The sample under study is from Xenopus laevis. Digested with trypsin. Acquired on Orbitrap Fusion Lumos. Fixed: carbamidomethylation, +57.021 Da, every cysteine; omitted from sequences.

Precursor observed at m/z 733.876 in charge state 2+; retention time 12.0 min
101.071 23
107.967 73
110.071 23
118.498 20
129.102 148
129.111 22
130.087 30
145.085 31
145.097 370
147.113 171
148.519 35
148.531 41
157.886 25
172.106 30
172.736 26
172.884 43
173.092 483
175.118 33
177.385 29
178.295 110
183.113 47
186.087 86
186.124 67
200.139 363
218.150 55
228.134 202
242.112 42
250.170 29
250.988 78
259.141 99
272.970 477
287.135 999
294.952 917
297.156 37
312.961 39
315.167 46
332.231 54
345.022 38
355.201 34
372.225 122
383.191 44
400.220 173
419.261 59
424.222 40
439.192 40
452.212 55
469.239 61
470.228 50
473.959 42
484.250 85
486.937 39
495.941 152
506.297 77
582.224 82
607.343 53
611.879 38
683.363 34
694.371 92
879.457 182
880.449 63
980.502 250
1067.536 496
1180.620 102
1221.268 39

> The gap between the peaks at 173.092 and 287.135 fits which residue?
Gap: 114.043 | Match: asparagine (N) | Residue mass: 114.043

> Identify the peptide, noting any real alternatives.
TANLSTGQSTSSGKK
ID confidence: very high

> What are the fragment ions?
* 147.113 = y(1)
* 332.231 = y(3)
* 419.261 = y(4)
* 506.297 = y(5)
* 607.343 = y(6)
* 694.371 = y(7)
* 879.457 = y(9)
* 980.502 = y(10)
* 1067.536 = y(11)
* 1180.620 = y(12)
* 683.363 = y(14)^2
* 173.092 = b(2)
* 287.135 = b(3)
* 400.220 = b(4)
* 129.102 = y(1)-H2O
* 130.087 = y(1)-NH3
* 383.191 = b(4)-NH3
* 469.239 = b(5)-H2O
* 470.228 = b(5)-NH3
* 145.097 = a(2)
* 259.141 = a(3)
* 372.225 = a(4)
* 186.087 = internal-AN
* 186.124 = internal-GK
* 200.139 = internal-NL-CO
* 228.134 = internal-NL
* 297.156 = internal-NLS-H2O
* 315.167 = internal-NLS
* 101.071 = imm. Q

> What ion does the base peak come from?
The identity of the m/z 287.135 peak is b(3): the first 3 residues (TAN), charge 1+.

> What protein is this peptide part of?
ATPase family AAA domain-containing protein 5 isoform X1 (atad5.L, A0A8J1LW67), residues 695 to 709.

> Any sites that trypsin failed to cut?
1 missed, following K14.